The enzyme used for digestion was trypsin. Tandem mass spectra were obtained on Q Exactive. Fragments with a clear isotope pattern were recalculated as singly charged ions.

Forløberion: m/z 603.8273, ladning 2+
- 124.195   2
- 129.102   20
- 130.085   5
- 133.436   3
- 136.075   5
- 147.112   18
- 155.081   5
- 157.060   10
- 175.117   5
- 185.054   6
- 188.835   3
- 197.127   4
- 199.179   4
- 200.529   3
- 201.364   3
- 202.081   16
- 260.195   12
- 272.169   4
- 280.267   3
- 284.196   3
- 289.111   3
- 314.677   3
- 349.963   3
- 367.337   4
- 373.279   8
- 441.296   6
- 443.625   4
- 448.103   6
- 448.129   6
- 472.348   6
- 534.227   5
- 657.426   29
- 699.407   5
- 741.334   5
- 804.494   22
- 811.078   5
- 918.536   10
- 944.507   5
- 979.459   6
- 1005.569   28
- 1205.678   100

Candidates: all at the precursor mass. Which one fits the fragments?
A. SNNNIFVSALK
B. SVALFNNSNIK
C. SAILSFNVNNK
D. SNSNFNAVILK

D

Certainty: near certain, 99%
Assigned peaks: y1-H2O 129.102, y1-NH3 130.085, y1 147.112, b2-NH3 185.054, b2 202.081, y2 260.195, int AVI 284.196, b3 289.111, y3 373.279, y4 472.348, y6 657.426, y7 804.494, y8 918.536, y9 1005.569